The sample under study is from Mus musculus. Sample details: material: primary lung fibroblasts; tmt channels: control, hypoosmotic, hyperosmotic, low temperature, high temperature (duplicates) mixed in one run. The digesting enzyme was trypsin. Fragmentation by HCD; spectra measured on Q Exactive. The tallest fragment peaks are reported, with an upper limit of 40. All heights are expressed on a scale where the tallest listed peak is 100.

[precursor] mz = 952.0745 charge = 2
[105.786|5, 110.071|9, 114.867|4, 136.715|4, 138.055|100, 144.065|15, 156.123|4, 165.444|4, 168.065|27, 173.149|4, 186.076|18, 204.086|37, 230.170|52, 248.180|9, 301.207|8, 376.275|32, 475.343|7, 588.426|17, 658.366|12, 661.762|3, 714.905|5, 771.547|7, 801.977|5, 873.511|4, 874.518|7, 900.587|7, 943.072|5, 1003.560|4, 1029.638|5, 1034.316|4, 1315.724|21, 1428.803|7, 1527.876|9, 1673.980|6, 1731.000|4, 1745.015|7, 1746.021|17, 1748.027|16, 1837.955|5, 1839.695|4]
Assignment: [TMT6plex]-ALK[TMT6plex]EEGNDLVK[TMT6plex]
Posterior probability: 99%
PTMs: a TMT 6/10/11-plex tag on the N-terminus, a TMT 6/10/11-plex tag on K3 and a TMT 6/10/11-plex tag on K11; Monoisotopic mass: 1902.1395 Da; Error: -2.6 ppm; Matched intensity: 40%; Backbone bonds with an ion: 7 of 10; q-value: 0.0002; Protein: Mitochondrial import receptor subunit TOM34 (Tomm34, Q9CYG7); Residues: 195-205; Taxon: Mus musculus; Observed mass: 1902.134 Da
Fragment ions:
  230.17 cleaved tag
  376.28 y_1
  1315.72 b_8
  588.43 y_3
  658.37 b_8++
  1527.88 b_10
  301.21 b_1
  874.52 y_6
  475.34 y_2
  900.59 b_4
  771.55 b_3
  1428.80 b_9
  714.91 b_9++
  1029.64 b_5
  801.98 y_10++
  943.07 precursor-H2O++
  1003.56 y_7